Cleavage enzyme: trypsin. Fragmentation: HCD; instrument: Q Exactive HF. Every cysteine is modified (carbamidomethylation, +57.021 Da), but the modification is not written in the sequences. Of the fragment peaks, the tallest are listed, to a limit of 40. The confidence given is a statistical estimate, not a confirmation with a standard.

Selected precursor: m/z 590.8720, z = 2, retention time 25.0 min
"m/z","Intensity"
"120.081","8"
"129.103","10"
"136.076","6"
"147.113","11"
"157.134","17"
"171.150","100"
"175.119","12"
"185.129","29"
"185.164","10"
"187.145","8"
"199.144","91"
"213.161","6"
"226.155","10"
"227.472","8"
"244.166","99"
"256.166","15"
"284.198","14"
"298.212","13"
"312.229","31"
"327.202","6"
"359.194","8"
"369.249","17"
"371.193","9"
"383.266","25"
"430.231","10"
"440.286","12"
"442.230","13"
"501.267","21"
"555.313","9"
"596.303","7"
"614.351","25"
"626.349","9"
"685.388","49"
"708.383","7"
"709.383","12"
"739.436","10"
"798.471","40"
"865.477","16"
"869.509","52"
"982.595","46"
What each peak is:
* 147.11 = y_1
* 244.17 = y_2
* 359.19 = y_3
* 430.23 = y_4
* 501.27 = y_5
* 614.35 = y_6
* 685.39 = y_7
* 798.47 = y_8
* 869.51 = y_9
* 982.60 = y_10
* 199.14 = b_2
* 312.23 = b_3
* 383.27 = b_4
* 129.10 = y_1-H2O
* 226.16 = y_2-H2O
* 171.15 = a_2
* 157.13 = int IA-CO
* 185.13 = int IA
* 185.16 = int VI-CO
* 213.16 = int VI
* 256.17 = int AIA
* 284.20 = int VIA
* 298.21 = int IAI
* 327.20 = int ALAA
* 369.25 = int IAIA
* 371.19 = int LAAD
Peptide: VVIAIALAADPK - secure
Modified residues: none | Monoisotopic mass: 1179.7227 Da | Mass error: +5.7 ppm | Intensity explained: 85% | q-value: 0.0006 | Precursor neutral mass: 1179.729 Da | Order taken from the database: none